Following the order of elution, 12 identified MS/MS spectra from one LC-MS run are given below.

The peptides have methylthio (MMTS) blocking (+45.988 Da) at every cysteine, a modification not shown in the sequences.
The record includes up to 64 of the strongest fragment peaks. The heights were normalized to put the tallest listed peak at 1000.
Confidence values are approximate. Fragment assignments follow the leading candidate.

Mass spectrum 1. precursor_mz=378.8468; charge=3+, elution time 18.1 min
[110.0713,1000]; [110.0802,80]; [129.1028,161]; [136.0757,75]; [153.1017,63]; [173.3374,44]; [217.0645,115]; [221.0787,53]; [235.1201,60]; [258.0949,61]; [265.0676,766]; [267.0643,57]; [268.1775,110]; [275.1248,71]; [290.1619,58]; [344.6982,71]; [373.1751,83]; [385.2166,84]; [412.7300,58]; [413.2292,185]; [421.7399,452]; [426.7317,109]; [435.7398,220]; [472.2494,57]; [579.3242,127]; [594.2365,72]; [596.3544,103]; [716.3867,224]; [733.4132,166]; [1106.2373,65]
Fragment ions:
* 265.0676 = y2 +PC
* 596.3544 = b5
* 733.4132 = b6 +H
* 435.7398 = b7^2+ +H
* 268.1775 = b2-NH3
* 579.3242 = b5-NH3
* 290.1619 = b5-NH3^2+
* 716.3867 = b6-NH3
* 426.7317 = b7-H2O^2+
* 373.1751 = prec-NH3^3+
* 235.1201 = internal HP
* 275.1248 = internal HH
* 110.0713 = imm. H
Ranked matches:
  KRVPDHHPC	highly likely, 90%
Modifications: only the fixed ones
Calculated monoisotopic mass: 1133.5223 Da
Precursor neutral mass: 1133.519 Da

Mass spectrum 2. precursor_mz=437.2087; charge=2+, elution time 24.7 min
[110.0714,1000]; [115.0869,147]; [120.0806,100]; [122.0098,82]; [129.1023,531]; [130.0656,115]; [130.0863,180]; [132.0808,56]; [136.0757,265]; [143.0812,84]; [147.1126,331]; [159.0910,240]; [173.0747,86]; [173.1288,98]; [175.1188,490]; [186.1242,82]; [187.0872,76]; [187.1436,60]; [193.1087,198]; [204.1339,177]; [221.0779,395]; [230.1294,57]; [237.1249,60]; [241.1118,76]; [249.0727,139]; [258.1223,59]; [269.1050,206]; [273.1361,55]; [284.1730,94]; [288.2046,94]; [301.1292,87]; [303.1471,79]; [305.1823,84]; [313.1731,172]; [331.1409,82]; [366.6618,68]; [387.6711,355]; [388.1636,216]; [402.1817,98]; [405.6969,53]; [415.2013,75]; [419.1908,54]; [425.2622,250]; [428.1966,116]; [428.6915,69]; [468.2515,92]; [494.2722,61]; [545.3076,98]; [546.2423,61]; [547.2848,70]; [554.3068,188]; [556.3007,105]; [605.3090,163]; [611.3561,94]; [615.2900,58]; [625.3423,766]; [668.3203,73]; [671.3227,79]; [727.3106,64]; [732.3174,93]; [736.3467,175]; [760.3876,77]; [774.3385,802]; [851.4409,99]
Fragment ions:
* 175.1188 = y1 +R
* 288.2046 = y2 +L
* 425.2622 = y3 +H
* 554.3068 = y4 +E
* 625.3423 = y5 +A
* 313.1731 = y5^2+
* 774.3385 = y6 +C
* 387.6711 = y6^2+
* 249.0727 = b2 +VC
* 221.0779 = a2
* 428.6915 = prec-NH3^2+
* 110.0714 = imm. H
Ranked matches:
  VCAEHLR	almost certain, 99%
Modifications: only the fixed ones
Calculated monoisotopic mass: 872.3997 Da
Precursor neutral mass: 872.403 Da

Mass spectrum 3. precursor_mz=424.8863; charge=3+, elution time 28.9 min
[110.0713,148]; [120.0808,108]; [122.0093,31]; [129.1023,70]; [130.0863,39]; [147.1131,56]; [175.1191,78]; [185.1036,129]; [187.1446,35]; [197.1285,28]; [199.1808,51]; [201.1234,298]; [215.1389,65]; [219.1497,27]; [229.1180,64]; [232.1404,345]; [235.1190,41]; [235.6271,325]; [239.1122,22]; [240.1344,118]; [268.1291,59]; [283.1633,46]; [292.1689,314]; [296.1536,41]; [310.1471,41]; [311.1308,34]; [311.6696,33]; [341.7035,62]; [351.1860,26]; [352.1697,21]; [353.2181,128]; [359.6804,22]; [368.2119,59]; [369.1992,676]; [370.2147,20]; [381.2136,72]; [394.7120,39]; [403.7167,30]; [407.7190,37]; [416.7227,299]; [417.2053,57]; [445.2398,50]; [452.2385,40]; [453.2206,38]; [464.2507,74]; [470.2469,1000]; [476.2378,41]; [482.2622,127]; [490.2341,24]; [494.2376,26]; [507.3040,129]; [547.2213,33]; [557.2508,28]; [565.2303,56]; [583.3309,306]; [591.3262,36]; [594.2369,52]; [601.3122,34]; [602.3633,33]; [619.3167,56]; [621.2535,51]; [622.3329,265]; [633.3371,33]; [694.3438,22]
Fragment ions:
* 147.1131 = y1 +K
* 351.1860 = b3 +RGH
* 310.1471 = b5^2+ +MH
* 359.6804 = b6^2+ +V
* 490.2341 = b8^2+ +NF
* 129.1023 = y1-H2O
* 130.0863 = y1-NH3
* 453.2206 = y7-NH3^2+
* 110.0713 = imm. H
* 120.0808 = imm. F
Ranked matches:
  RGHMHVNFFK	highly likely, 90%
Modifications: none
Calculated monoisotopic mass: 1271.6346 Da
Precursor neutral mass: 1271.637 Da

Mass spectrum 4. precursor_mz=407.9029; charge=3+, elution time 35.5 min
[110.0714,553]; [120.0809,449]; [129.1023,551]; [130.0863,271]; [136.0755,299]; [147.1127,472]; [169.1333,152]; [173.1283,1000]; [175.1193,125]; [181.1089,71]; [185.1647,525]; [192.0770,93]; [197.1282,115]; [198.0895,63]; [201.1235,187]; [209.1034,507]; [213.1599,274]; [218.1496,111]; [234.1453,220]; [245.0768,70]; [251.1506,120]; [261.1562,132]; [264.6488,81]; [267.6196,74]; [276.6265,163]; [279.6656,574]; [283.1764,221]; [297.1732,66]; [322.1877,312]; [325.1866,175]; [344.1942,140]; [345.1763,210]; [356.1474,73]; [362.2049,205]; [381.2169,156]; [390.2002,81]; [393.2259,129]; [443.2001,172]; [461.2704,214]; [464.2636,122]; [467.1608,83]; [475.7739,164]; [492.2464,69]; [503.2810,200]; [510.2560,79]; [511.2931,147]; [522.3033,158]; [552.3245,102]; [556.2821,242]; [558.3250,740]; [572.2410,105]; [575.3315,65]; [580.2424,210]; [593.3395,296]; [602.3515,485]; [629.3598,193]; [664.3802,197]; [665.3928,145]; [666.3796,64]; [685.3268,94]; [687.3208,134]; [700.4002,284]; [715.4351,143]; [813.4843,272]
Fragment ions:
* 147.1127 = y1 +K
* 234.1453 = y2 +S
* 362.2049 = y3 +Q
* 461.2704 = y4 +V
* 558.3250 = y5 +P
* 279.6656 = y5^2+
* 629.3598 = y6 +A
* 700.4002 = y7 +A
* 813.4843 = y8 +L
* 475.7739 = y9^2+ +H
* 511.2931 = y10^2+ +A
* 201.1235 = b2 +SL
* 522.3033 = b5 +AHL
* 593.3395 = b6 +A
* 297.1732 = b6^2+
* 664.3802 = b7 +A
* 381.2169 = b8^2+ +P
* 129.1023 = y1-H2O
* 130.0863 = y1-NH3
* 344.1942 = y3-H2O
* 345.1763 = y3-NH3
* 575.3315 = b6-H2O
* 173.1283 = a2
* 169.1333 = internal PV-CO
* 181.1089 = internal AH-CO
* 197.1282 = internal PV
* 209.1034 = internal AH
* 251.1506 = internal HL
* 322.1877 = internal LAH
* 325.1866 = internal PVQ
* 393.2259 = internal AHLA
* 110.0714 = imm. H
Ranked matches:
  SLAHLAAPVQSK	almost certain, 99%
Modifications: none
Calculated monoisotopic mass: 1220.6877 Da
Precursor neutral mass: 1220.687 Da

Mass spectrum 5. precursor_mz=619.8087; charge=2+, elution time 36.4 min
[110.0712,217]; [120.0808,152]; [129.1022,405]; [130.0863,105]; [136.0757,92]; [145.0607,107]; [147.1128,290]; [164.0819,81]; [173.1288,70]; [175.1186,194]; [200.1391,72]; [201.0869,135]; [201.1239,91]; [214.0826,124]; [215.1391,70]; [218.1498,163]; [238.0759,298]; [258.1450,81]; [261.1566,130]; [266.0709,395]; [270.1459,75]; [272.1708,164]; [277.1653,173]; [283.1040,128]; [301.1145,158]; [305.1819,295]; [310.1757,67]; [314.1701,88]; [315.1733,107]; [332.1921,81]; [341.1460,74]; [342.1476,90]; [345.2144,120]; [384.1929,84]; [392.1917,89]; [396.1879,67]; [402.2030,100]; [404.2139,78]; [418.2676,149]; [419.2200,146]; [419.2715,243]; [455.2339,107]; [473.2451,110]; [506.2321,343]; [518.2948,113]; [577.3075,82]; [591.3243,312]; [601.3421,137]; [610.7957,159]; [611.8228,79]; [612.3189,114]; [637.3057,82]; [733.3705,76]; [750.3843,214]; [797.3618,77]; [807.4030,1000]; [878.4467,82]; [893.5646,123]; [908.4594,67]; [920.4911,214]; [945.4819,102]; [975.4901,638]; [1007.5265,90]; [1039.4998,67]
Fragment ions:
* 147.1128 = y1 +K
* 261.1566 = y2 +N
* 332.1921 = y3 +A
* 419.2200 = y4 +S
* 518.2948 = y5 +V
* 310.1757 = y6^2+ +T
* 750.3843 = y7 +M
* 807.4030 = y8 +G
* 920.4911 = y9 +L
* 1007.5265 = y10 +S
* 145.0607 = b2 +GS
* 129.1022 = y1-H2O
* 130.0863 = y1-NH3
* 402.2030 = y4-NH3
* 601.3421 = y6-H2O
* 214.0826 = b3-H2O
* 301.1145 = b4-H2O
* 610.7957 = prec-H2O^2+
* 258.1450 = internal SLG
Ranked matches:
  GSSSLGMTVSANK	almost certain, 99%
Modifications: none
Calculated monoisotopic mass: 1237.5973 Da
Precursor neutral mass: 1237.603 Da

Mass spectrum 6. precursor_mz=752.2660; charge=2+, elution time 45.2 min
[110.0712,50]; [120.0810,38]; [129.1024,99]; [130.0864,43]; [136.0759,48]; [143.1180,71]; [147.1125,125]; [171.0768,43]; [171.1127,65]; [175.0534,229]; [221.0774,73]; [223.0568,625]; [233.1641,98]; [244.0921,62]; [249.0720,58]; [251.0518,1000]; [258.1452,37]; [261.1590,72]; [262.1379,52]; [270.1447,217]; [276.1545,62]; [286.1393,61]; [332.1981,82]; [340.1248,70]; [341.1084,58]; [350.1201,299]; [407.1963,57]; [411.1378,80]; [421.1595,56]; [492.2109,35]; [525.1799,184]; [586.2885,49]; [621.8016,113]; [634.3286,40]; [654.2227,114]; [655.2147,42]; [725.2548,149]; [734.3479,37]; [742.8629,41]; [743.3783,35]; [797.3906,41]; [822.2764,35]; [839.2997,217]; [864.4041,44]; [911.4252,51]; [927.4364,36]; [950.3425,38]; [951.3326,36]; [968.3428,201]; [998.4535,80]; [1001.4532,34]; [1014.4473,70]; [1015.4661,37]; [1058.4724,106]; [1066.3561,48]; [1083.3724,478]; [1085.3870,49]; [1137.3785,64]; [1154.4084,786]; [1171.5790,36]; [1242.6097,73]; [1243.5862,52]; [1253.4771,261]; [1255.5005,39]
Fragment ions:
* 147.1125 = y1 +K
* 262.1379 = y2 +D
* 411.1378 = y3 +C
* 525.1799 = y4 +N
* 654.2227 = y5 +E
* 725.2548 = y6 +A
* 839.2997 = y7 +N
* 968.3428 = y8 +E
* 1083.3724 = y9 +D
* 1154.4084 = y10 +A
* 1253.4771 = y11 +V
* 251.0518 = b2 +TC
* 350.1201 = b3 +V
* 421.1595 = b4 +A
* 129.1024 = y1-H2O
* 130.0864 = y1-NH3
* 822.2764 = y7-NH3
* 950.3425 = y8-H2O
* 1137.3785 = y10-NH3
* 223.0568 = a2
* 143.1180 = internal VA-CO
* 171.1127 = internal VA
* 221.0774 = internal CV-CO
* 244.0921 = internal EN
* 249.0720 = internal CV
* 286.1393 = internal VAD
Ranked matches:
  TCVADENAENCDK	almost certain, 99%
Modifications: only the fixed ones
Calculated monoisotopic mass: 1502.5146 Da
Precursor neutral mass: 1502.517 Da

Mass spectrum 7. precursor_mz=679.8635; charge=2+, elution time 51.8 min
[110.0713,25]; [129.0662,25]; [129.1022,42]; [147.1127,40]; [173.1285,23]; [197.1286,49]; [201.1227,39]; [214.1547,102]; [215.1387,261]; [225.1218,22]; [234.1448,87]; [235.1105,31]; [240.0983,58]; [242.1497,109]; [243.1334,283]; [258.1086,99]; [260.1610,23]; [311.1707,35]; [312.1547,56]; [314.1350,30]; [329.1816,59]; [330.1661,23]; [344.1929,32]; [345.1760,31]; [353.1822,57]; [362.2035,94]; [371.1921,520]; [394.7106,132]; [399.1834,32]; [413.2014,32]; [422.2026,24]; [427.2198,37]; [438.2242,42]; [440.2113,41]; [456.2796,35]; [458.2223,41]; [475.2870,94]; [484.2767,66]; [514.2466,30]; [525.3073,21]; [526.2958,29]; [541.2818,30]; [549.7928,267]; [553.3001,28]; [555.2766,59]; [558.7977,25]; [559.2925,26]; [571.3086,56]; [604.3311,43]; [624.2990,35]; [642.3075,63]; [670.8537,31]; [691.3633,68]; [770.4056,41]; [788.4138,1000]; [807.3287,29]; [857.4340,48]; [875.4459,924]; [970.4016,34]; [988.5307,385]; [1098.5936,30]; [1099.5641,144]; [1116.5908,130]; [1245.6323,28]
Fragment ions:
* 147.1127 = y1 +K
* 234.1448 = y2 +S
* 362.2035 = y3 +Q
* 475.2870 = y4 +L
* 604.3311 = y5 +E
* 691.3633 = y6 +S
* 788.4138 = y7 +P
* 394.7106 = y7^2+
* 875.4459 = y8 +S
* 438.2242 = y8^2+
* 988.5307 = y9 +L
* 1116.5908 = y10 +Q
* 558.7977 = y10^2+
* 1245.6323 = y11 +E
* 243.1334 = b2 +LE
* 371.1921 = b3 +Q
* 484.2767 = b4 +L
* 571.3086 = b5 +S
* 129.1022 = y1-H2O
* 344.1929 = y3-H2O
* 345.1760 = y3-NH3
* 770.4056 = y7-H2O
* 857.4340 = y8-H2O
* 1099.5641 = y10-NH3
* 549.7928 = y10-H2O^2+
* 225.1218 = b2-H2O
* 353.1822 = b3-H2O
* 553.3001 = b5-H2O
* 215.1387 = a2
* 456.2796 = a4
* 670.8537 = prec-H2O^2+
* 173.1285 = internal LS-CO
* 201.1227 = internal LS
* 214.1547 = internal QL-CO
* 240.0983 = internal EQ-H2O
* 242.1497 = internal QL
* 258.1086 = internal EQ
* 311.1707 = internal QLS-H2O
* 312.1547 = internal SEL-H2O
* 314.1350 = internal PSE
* 329.1816 = internal QLS
* 330.1661 = internal SEL
* 427.2198 = internal PSEL
* 458.2223 = internal EQLS
* 555.2766 = internal PSELQ
* 642.3075 = internal PSELQS
Ranked matches:
  LEQLSPSELQSK	almost certain, 99%
Modifications: none
Calculated monoisotopic mass: 1357.7089 Da
Precursor neutral mass: 1357.712 Da

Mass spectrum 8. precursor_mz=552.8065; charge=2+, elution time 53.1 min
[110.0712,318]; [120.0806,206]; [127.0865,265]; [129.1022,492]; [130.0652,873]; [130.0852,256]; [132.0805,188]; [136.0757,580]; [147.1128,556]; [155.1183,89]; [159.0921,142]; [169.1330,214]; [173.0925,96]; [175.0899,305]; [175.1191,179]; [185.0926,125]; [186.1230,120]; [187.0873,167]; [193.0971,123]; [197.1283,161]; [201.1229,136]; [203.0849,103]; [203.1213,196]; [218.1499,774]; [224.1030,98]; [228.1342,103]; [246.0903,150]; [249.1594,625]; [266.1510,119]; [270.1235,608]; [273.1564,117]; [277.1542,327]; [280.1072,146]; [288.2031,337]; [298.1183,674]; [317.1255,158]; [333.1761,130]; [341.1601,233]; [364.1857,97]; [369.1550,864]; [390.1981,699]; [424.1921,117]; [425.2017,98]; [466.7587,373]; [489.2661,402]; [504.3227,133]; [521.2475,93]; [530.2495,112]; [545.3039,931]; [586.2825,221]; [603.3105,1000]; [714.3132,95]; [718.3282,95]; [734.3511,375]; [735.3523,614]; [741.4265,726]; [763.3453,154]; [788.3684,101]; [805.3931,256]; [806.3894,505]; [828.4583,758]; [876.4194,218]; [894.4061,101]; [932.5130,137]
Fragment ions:
* 175.1191 = y1 +R
* 545.3039 = y5
* 273.1564 = y5^2+
* 741.4265 = y7 +PV
* 828.4583 = y8 +S
* 277.1542 = b2 +LY
* 364.1857 = b3 +S
* 249.1594 = a2
* 136.0757 = imm. Y
Ranked matches:
  LYSPVPSVSR	highly likely, 90%
Modifications: none
Calculated monoisotopic mass: 1103.5975 Da
Precursor neutral mass: 1103.598 Da

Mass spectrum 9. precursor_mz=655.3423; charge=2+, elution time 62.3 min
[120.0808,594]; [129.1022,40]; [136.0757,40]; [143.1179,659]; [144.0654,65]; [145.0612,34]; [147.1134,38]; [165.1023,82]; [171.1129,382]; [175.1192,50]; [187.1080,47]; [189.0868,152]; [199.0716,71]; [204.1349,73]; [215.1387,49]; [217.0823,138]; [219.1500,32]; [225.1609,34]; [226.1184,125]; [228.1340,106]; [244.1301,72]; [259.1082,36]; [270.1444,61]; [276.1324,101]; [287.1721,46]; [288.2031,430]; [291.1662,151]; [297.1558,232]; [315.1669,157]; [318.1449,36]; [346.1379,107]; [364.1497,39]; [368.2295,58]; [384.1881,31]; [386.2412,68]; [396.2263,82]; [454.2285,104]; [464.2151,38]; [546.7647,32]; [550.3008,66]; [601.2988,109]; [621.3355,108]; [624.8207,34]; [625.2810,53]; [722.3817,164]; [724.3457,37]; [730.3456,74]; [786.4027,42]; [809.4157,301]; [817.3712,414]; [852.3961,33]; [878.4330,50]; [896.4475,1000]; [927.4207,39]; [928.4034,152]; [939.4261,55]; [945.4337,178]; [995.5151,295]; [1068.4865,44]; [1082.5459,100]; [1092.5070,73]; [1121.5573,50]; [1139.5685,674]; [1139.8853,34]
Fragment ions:
* 175.1192 = y1 +R
* 288.2031 = y2 +I
* 550.3008 = y4 +FD
* 621.3355 = y5 +A
* 722.3817 = y6 +T
* 809.4157 = y7 +S
* 896.4475 = y8 +S
* 995.5151 = y9 +V
* 1082.5459 = y10 +S
* 1139.5685 = y11 +G
* 171.1129 = b2 +AV
* 228.1340 = b3 +G
* 315.1669 = b4 +S
* 878.4330 = y8-H2O
* 1121.5573 = y11-H2O
* 297.1558 = b4-H2O
* 396.2263 = b5-H2O
* 143.1179 = a2
* 287.1721 = a4
* 145.0612 = internal GS
* 187.1080 = internal SV
* 189.0868 = internal ST
* 226.1184 = internal VGS-H2O
* 244.1301 = internal VGS
* 120.0808 = imm. F
Ranked matches:
  AVGSVSSTAFDIR	almost certain, 99%
Modifications: none
Calculated monoisotopic mass: 1308.6674 Da
Precursor neutral mass: 1308.670 Da

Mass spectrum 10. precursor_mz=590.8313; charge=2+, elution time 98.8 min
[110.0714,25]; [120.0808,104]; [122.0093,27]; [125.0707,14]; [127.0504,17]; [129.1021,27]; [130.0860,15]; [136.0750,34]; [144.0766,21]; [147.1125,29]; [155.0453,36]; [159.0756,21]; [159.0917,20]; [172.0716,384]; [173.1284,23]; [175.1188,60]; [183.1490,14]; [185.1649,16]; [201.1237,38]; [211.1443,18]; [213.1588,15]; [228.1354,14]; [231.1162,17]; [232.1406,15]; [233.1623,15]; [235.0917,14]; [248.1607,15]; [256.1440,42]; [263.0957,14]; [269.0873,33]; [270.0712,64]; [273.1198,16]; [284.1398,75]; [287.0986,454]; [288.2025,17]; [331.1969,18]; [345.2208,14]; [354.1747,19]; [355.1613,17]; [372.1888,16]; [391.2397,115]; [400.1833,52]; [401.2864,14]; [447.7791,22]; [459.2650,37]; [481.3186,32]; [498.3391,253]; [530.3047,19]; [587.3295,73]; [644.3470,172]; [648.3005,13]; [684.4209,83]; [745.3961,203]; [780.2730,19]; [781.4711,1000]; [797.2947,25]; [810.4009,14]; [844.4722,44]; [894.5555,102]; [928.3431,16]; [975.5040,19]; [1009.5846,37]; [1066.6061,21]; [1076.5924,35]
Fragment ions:
* 175.1188 = y1 +R
* 288.2025 = y2 +L
* 401.2864 = y3 +L
* 498.3391 = y4 +P
* 684.4209 = y5 +W
* 781.4711 = y6 +P
* 391.2397 = y6^2+
* 894.5555 = y7 +L
* 447.7791 = y7^2+
* 1009.5846 = y8 +D
* 1066.6061 = y9 +G
* 172.0716 = b2 +NG
* 287.0986 = b3 +D
* 400.1833 = b4 +L
* 155.0453 = b2-NH3
* 269.0873 = b3-H2O
* 270.0712 = b3-NH3
* 144.0766 = a2
* 372.1888 = a4
* 183.1490 = internal LP-CO
* 211.1443 = internal LP
* 256.1440 = internal PW-CO
* 284.1398 = internal PW
* 159.0917 = imm. W
Ranked matches:
  NGDLPWPLLR	almost certain, 99%
Modifications: none
Calculated monoisotopic mass: 1179.6400 Da
Precursor neutral mass: 1179.648 Da

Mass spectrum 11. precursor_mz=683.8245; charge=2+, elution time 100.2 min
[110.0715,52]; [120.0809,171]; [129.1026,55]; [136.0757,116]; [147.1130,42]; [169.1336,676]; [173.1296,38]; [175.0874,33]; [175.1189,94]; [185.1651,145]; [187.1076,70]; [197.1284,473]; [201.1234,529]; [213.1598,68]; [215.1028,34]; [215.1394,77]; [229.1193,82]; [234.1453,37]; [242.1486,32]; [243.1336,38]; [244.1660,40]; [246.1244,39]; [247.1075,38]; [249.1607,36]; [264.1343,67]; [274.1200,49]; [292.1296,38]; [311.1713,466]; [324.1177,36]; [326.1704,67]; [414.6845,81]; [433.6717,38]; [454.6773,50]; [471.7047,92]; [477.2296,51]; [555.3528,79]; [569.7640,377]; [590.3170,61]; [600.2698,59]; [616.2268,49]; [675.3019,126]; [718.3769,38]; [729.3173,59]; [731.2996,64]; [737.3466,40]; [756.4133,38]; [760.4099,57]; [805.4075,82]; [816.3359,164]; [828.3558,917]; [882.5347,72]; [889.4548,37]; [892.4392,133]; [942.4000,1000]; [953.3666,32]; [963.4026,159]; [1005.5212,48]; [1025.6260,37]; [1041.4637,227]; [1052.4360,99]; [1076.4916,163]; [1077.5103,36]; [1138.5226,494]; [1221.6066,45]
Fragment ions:
* 175.1189 = y1 +R
* 600.2698 = y4 +CIY
* 731.2996 = y5 +M
* 828.3558 = y6 +P
* 414.6845 = y6^2+
* 942.4000 = y7 +N
* 471.7047 = y7^2+
* 1041.4637 = y8 +V
* 1138.5226 = y9 +P
* 569.7640 = y9^2+
* 229.1193 = b2 +DI
* 326.1704 = b3 +P
* 201.1234 = a2
* 675.3019 = prec-NH3^2+
* 169.1336 = internal PV-CO
* 197.1284 = internal PV
* 311.1713 = internal PVN
* 136.0757 = imm. Y
Ranked matches:
  DIPVNPMCIYR	almost certain, 99%
Modifications: only the fixed ones
Calculated monoisotopic mass: 1365.6243 Da
Precursor neutral mass: 1365.634 Da

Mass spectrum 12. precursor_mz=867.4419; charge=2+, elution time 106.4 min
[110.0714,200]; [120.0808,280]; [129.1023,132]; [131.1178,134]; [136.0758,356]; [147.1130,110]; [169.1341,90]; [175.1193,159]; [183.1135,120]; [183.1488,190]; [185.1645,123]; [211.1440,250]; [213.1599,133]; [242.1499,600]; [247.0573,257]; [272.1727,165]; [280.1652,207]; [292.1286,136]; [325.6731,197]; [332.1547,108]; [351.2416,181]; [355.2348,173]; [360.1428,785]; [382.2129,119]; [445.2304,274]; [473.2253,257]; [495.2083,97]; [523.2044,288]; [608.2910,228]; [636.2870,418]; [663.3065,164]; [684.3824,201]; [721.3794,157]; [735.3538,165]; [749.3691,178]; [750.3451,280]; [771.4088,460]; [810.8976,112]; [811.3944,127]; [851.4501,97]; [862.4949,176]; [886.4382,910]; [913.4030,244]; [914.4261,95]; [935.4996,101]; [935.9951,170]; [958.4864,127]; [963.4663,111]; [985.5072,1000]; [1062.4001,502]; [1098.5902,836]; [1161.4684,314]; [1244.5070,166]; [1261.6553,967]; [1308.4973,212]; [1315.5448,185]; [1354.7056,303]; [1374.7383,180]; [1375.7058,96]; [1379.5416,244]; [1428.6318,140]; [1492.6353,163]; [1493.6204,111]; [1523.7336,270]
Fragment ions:
* 175.1193 = y1 +R
* 272.1727 = y2 +P
* 684.3824 = y7
* 771.4088 = y8 +S
* 886.4382 = y9 +D
* 985.5072 = y10 +V
* 1098.5902 = y11 +L
* 1261.6553 = y12 +Y
* 1374.7383 = y13 +I
* 1523.7336 = y14 +C
* 810.8976 = y15^2+ +P
* 211.1440 = b2 +LP
* 360.1428 = b3 +C
* 473.2253 = b4 +I
* 636.2870 = b5 +Y
* 749.3691 = b6 +L
* 963.4663 = b8 +VD
* 183.1488 = a2
* 445.2304 = a4
* 608.2910 = a5
* 721.3794 = a6
* 185.1645 = internal LV-CO
* 213.1599 = internal LV
* 247.0573 = internal PC
* 523.2044 = internal PCIY
* 735.3538 = internal PCIYLV
* 136.0758 = imm. Y
* 811.3944 = y15^2+ iso1
Ranked matches:
  LPCIYLVDSGGANLPR	almost certain, 99%
Modifications: only the fixed ones
Calculated monoisotopic mass: 1732.8640 Da
Precursor neutral mass: 1732.869 Da

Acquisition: The sample was sourced from Rattus norvegicus. Sample details: strain: BXH6 recombinant inbred; material: liver; genotype: wild type. enzyme=trypsin. The fragmentation method was HCD, and the measurements were made on Orbitrap Exploris 480.